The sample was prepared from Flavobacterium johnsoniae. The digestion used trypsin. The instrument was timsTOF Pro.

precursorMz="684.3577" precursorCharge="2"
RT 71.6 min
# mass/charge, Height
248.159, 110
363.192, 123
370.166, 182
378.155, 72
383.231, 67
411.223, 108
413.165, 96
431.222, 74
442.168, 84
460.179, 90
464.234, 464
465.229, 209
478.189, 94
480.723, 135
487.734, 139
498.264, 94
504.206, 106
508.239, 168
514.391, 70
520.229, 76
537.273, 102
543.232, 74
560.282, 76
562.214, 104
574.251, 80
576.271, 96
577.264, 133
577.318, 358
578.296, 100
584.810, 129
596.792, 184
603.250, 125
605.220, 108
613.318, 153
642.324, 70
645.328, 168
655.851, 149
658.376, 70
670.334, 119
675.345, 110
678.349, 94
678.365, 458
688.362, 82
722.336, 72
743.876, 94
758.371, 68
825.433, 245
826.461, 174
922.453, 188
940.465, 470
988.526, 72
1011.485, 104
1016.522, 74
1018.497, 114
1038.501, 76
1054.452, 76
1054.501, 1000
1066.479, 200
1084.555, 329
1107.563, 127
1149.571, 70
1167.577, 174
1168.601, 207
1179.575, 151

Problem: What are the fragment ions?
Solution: y9+ = 1054.501; y8+ = 940.465; y4+ = 464.234; y6+ = 678.365; y5+ = 577.318; y7+ = 825.433; y8-H2O+ = 922.453; y10+ = 1167.577; y2+ = 248.159; prec-H2O++ = 675.345; b4-NH3+ = 411.223; internal NDFT = 478.189; y10-H2O+ = 1149.571

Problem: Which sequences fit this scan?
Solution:
1. SLLNDFTITDTK | 99%